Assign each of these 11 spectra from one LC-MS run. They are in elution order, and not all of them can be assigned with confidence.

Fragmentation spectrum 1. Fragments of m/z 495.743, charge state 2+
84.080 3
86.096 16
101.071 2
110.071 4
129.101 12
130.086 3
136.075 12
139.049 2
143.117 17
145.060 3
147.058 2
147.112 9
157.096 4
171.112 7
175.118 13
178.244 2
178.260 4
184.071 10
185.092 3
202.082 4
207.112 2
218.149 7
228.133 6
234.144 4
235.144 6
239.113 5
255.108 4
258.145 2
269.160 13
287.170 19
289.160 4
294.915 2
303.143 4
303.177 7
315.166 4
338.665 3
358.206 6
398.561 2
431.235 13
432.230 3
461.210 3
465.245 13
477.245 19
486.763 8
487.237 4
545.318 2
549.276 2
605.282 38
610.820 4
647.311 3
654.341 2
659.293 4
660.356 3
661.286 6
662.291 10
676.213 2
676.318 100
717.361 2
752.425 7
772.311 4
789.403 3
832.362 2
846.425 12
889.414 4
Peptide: GSGIAC[+71.0371]QQR (good)
Precursor neutral mass: 989.471 Da
Matched peaks: imm L/I (86.096); imm Q (101.071); int(GI-CO) (143.117); b2 (145.060); int(GI) (171.112); y1 (175.118); b3-H2O (184.071); b3 (202.082); int(SGI) (258.145); a4 (287.170); y4²⁺ (303.143); y2 (303.177); b4 (315.166); y5²⁺ (338.665); y3 (431.235); y4 (605.282); y5-NH3 (659.293); y5 (676.318); y6 (789.403); y7 (846.425)

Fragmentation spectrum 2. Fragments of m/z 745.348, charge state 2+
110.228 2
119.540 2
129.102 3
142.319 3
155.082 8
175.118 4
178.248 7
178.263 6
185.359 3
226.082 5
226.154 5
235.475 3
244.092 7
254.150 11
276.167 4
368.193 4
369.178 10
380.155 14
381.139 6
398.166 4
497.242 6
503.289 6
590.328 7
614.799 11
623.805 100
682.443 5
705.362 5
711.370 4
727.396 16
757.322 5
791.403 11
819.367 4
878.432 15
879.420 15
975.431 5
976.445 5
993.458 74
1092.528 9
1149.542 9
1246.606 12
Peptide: ENPGVN[Deamidated]SSNSGAVTR (fair); ENPGVNSSN[Deamidated]SGAVTR (speculative)
The peaks do not settle the modification site.
Precursor neutral mass: 1488.681 Da
Matched peaks (top candidate): int(PG) (155.082); y1 (175.118); b2-H2O (226.082); b2 (244.092); int(PGV) (254.150); y2 (276.167); int(NPGV) (368.193); int(PGVN[Deamidated]) (369.178); b4-H2O (380.155); b4-NH3 (381.139); b4 (398.166); b5 (497.242); y5 (503.289); y6 (590.328); y13-H2O²⁺ (614.799); y13²⁺ (623.805); y8 (791.403); y9 (878.432); y10-H2O (975.431); y10-NH3 (976.445); y10 (993.458); y11 (1092.528); y12 (1149.542); y13 (1246.606)

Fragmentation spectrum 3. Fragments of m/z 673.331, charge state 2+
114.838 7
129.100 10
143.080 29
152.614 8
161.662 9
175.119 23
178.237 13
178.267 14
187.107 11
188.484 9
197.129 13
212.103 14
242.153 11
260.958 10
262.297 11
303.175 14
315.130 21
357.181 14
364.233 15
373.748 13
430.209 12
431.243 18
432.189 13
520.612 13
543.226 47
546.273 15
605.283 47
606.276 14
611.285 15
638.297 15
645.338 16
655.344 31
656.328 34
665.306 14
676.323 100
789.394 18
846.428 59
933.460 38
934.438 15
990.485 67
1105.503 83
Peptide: AAVNGSGIAC[+71.0371]QQR (good)
Precursor neutral mass: 1344.647 Da
Matched peaks: b2 (143.080); y1 (175.119); b3 (242.153); y2 (303.175); y3 (431.243); y4 (605.283); y5 (676.323); y6 (789.394); y7 (846.428); y8 (933.460); y9 (990.485)

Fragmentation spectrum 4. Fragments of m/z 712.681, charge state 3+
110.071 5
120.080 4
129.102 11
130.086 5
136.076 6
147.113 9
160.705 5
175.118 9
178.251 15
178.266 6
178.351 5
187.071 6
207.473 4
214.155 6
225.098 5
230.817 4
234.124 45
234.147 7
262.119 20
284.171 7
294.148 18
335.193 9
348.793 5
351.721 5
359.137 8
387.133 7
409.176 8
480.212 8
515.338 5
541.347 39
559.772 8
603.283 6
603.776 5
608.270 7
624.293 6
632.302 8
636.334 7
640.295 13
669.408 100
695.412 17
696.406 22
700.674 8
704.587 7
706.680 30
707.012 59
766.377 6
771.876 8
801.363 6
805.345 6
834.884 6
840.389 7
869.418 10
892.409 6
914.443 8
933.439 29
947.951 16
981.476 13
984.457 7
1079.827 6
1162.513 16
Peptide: QLSQHSHISHGSAC[+71.0371]ASVTSK (good)
Precursor neutral mass: 2135.021 Da
Matched peaks: imm H (110.071); y1-H2O (129.102); y1-NH3 (130.086); y1 (147.113); a2 (214.155); y2 (234.147); y3 (335.193); y11²⁺ (559.772); y12²⁺ (603.283); y18³⁺ (632.302); p-H2O³⁺ (706.680); p-NH3³⁺ (707.012); y7 (766.377); y15²⁺ (771.876); b7-NH3 (801.363); y16²⁺ (840.389); b17-H2O²⁺ (892.409); b8-NH3 (914.443); y18²⁺ (947.951); y10 (981.476)

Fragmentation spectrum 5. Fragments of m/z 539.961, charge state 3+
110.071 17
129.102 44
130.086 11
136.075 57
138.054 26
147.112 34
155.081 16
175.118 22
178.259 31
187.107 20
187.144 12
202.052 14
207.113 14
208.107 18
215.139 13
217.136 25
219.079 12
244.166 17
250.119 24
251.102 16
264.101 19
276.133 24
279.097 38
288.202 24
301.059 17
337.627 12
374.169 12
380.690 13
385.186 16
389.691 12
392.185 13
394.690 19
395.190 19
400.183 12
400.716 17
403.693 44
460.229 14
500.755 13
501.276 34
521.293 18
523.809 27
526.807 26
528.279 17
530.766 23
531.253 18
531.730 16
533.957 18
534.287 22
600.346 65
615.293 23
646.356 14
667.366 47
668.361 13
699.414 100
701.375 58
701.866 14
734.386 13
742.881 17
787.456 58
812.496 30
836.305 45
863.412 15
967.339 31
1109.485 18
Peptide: [Acetyl]-NKDTAPHIVVATPGR (fair); NK[Acetyl]DTAPHIVVATPGR (speculative)
The peaks do not settle the modification site.
Precursor neutral mass: 1616.861 Da
Matched peaks (top candidate): imm H (110.071); y1 (175.118); y4-NH3²⁺ (207.113); b7-H2O²⁺ (394.690); b7-H2O²⁺+i (395.190); b3 (400.183); b7²⁺ (403.693); b8²⁺ (460.229); y5 (501.276); y10²⁺ (523.809); p-H2O³⁺ (533.957); p-NH3³⁺ (534.287); y6 (600.346); y13²⁺ (667.366); y7 (699.414); y8 (812.496)

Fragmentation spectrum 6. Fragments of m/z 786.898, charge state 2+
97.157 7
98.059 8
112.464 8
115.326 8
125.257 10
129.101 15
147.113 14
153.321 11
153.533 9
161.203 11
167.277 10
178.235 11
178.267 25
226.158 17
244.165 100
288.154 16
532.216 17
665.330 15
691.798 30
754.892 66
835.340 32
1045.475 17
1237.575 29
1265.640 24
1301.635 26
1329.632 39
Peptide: [Acetyl]-RSMDGM[Oxidation]VPIANVPK (speculative)
Precursor neutral mass: 1571.781 Da
Matched peaks: y1-H2O (129.101); y1 (147.113); y2 (244.165); b4 (532.216); b12²⁺ (665.330); p-CH4SO²⁺ (754.892); b7 (835.340); b9 (1045.475); a12 (1301.635); b12 (1329.632)

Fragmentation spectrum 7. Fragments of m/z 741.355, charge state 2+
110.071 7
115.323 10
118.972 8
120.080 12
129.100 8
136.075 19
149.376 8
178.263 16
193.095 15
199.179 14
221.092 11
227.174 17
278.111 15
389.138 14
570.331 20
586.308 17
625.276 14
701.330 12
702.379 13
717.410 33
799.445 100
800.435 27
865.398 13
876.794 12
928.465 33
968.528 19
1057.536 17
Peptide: GYGFEEPSAIQQR (good)
Precursor neutral mass: 1480.695 Da
Cleavage: one end was not made by the enzyme
Matched peaks: imm F (120.080); imm Y (136.075); a2 (193.095); b2 (221.092); b3 (278.111); y6 (702.379); y7 (799.445); y9 (1057.536)

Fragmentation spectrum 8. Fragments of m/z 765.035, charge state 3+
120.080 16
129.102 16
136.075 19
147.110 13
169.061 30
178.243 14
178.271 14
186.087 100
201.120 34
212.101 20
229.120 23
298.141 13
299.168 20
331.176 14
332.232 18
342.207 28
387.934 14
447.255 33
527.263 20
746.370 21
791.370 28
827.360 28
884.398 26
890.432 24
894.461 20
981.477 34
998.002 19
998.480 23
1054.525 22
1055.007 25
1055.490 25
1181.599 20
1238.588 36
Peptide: GQLDLINDGEGSLSNFADN[Deamidated]GKK (good)
Precursor neutral mass: 2292.083 Da
Matched peaks: imm F (120.080); y1-H2O (129.102); y1 (147.110); b2-NH3 (169.061); b2 (186.087); int(SL) (201.120); int(LD) (229.120); b3 (299.168); y3 (332.232); y4 (447.255); y16²⁺ (827.360); y9 (981.477); y20²⁺ (1054.525); b10 (1055.490); y11 (1181.599); y12 (1238.588)

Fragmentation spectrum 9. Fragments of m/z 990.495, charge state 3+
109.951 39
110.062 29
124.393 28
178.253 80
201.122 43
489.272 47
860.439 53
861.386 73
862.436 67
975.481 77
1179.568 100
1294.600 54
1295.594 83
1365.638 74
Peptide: KTLSNATSATISIDSLADGFDYHASINR via the M+1 peak (tentative)
Precursor neutral mass: 2968.463 Da (M+1 peak)
Matched peaks: y7 (860.439); y8 (975.481); y10 (1179.568); y11 (1294.600); y11+i (1295.594); y12 (1365.638)

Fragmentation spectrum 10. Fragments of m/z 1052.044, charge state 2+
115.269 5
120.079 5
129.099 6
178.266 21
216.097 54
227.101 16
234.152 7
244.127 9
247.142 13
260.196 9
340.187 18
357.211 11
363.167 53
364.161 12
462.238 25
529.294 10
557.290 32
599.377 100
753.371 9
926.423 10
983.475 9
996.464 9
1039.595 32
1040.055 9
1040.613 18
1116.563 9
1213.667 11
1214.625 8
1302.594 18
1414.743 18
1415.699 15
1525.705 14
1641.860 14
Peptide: SQFVVQSNC[+71.0371]PETIPEILK (good)
Precursor neutral mass: 2102.073 Da
Matched peaks: imm F (120.079); b2 (216.097); int(PE) (227.101); int(FV) (247.142); y2 (260.196); int(IPE) (340.187); b3 (363.167); b4 (462.238); y5 (599.377); y9 (1039.595); y10 (1213.667); y12 (1414.743); y14 (1641.860)

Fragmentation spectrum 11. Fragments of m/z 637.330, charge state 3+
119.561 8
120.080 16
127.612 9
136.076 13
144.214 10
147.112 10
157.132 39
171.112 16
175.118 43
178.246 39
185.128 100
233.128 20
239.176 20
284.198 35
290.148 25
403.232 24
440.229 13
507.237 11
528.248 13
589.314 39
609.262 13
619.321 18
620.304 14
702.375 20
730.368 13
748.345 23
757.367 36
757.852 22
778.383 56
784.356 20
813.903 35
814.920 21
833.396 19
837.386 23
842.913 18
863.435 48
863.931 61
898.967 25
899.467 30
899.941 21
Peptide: IAVAPYGGTLNELWLDR with a sodium ion in place of a proton (+21.982 Da) (unlocalised) (good)
Precursor neutral mass: 1908.968 Da
Matched peaks: imm Y (136.076); a2 (157.132); int(AV) (171.112); y1 (175.118); b2 (185.128); b3 (284.198); y2 (290.148); y3 (403.232); y4 (589.314); y13²⁺ (778.383); y14²⁺ (813.903); y15²⁺ (863.435); y15²⁺+i (863.931)

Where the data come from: The sample: organism: Saccharomyces cerevisiae. The sample was digested using trypsin. Fragmentation | HCD.